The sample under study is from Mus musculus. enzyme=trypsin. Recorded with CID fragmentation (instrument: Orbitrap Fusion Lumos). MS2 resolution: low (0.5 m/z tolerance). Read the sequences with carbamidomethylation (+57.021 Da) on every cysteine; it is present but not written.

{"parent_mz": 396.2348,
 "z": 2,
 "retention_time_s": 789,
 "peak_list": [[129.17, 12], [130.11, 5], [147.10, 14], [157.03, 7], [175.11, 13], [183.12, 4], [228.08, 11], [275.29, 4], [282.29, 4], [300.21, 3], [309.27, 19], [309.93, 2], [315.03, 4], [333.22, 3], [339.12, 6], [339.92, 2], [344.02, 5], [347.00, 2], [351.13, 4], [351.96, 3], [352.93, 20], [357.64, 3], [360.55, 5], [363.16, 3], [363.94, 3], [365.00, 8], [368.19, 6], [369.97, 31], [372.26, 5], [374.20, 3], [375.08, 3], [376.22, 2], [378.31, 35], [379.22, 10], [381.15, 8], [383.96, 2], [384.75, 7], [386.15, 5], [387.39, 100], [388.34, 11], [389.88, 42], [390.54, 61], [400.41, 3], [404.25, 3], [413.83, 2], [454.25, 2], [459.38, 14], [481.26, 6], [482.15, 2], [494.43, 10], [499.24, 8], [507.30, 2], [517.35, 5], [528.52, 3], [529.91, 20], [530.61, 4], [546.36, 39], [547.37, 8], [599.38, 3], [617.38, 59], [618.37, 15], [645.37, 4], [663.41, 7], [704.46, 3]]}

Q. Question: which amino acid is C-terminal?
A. Residue: lysine (K).

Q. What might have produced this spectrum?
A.
1. SSASALKK, probability 0.99

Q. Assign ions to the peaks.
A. 129.17 [y(1)-H2O], 147.10 [y(1) or a(2)], 157.03 [b(2)-H2O], 175.11 [b(2)], 228.08 [b(3)-H2O], 275.29 [y(2)], 309.27 [y(6)++], 333.22 [b(4)], 352.93 [y(7)++], 386.15 [b(5)-H2O], 387.39 [parent-H2O++], 388.34 [y(3)], 404.25 [b(5)], 459.38 [y(4)], 499.24 [b(6)-H2O], 517.35 [b(6)], 546.36 [y(5)], 547.37 [y(5) isotope], 599.38 [y(6)-H2O], 617.38 [y(6)], 618.37 [y(6) isotope], 645.37 [b(7)], 704.46 [y(7)]

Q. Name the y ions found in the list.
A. y2, y3, y4, y5, y6 and y7.

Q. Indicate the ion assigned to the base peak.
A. That peak, m/z 387.39, is parent-H2O++: the whole peptide after loss of water.

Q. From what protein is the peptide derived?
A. Zinc finger protein 638 (Znf638, Q61464), residues 769 to 776 (shared; other genes: 1).